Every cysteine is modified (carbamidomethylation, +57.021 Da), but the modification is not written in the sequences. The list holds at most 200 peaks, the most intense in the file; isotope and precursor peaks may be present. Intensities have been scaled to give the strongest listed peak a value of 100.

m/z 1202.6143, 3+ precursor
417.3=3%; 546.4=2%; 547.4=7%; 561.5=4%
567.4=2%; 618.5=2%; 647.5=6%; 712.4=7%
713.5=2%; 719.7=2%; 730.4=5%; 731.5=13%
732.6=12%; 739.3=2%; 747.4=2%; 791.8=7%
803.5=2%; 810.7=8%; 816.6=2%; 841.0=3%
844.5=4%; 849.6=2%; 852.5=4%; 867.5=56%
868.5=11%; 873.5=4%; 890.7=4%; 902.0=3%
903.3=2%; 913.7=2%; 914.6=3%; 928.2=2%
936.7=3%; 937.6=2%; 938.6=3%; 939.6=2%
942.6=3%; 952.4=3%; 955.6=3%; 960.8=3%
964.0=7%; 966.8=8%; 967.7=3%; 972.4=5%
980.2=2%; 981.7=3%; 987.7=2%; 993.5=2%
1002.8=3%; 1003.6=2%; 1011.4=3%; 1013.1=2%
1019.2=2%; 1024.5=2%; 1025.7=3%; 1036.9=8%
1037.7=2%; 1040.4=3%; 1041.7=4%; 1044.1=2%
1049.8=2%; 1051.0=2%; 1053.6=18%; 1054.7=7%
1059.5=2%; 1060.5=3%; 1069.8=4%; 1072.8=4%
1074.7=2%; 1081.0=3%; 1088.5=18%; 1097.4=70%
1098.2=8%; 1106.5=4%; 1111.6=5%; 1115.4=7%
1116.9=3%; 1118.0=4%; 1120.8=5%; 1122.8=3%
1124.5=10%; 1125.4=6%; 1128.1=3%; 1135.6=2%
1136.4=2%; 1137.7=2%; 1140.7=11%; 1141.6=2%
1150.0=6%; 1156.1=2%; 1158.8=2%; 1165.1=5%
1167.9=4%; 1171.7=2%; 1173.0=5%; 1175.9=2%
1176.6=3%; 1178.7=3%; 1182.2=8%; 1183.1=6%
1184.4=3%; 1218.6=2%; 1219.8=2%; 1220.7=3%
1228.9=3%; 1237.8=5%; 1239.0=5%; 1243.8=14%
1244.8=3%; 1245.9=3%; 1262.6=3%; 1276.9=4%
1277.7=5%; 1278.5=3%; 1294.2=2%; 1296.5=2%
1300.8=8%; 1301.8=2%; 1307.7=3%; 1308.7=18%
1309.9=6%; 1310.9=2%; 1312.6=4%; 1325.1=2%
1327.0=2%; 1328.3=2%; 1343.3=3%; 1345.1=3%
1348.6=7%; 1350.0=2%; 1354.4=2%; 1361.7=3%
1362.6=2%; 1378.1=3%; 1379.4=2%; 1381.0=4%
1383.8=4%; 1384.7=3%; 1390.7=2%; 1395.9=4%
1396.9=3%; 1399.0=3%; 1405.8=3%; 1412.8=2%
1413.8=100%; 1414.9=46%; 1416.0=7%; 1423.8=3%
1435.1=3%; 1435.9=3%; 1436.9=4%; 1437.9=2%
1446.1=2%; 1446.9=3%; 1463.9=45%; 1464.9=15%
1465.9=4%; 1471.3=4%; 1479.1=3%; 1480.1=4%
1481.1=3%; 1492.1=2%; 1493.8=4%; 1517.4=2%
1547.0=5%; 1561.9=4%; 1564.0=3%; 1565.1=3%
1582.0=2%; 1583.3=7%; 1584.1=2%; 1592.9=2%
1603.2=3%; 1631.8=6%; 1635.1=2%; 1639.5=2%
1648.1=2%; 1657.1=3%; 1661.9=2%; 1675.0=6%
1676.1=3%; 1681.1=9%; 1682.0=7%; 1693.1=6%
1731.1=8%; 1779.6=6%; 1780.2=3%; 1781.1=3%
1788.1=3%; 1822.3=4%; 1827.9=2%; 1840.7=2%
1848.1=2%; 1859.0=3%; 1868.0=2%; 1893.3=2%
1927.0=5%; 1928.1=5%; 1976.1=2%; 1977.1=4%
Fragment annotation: 546.4 = y5, 647.5 = y6, 867.5 = y8, 966.8 = y9, 1053.6 = y10, 1124.5 = y11, 1237.8 = y12, 1463.9 = y14, 1592.9 = y15, 1097.4 = y21++, 1182.2 = y23++, 852.5 = b9, 1243.8 = b12, 1300.8 = b13, 1413.8 = b14, 1582.0 = b16, 1681.1 = b17, 1780.2 = b18, 1088.5 = y21-H2O++ or y21-NH3++, 868.5 = y8 M+1, 1054.7 = y10 M+1, 1125.4 = y11 M+1, 1244.8 = b12 M+1, 1301.8 = b13 M+1, 1414.9 = b14 M+1, 1464.9 = y14 M+1, 1682.0 = b17 M+1, 1781.1 = b18 M+1
Candidate peptides:
1. AIAGEPAEIDYLGIPAVVFSEPELASVGYTEAQAK (confident, 99%)
Modified residues: none
Molecular formula: C164H253N37O54
Error: +0.6 ppm
Backbone bonds with an ion: 16 of 34
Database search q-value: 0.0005
Protein: Dihydrolipoyl dehydrogenase (pdhD, P21880)
Termini: one end was not made by the enzyme
Stretches of unproven order: A1-I9, D10-L12, P15-A16, F19-S20, P22-E23, G28-Y29, E31-K35

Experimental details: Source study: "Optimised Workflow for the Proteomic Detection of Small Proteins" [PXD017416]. The sample was taken from Bacillus subtilis subsp. subtilis str. 168. The proteins had been digested by trypsin. Fragmentation was done with CID. Fragments were measured at unit resolution, so match them within 0.5 m/z.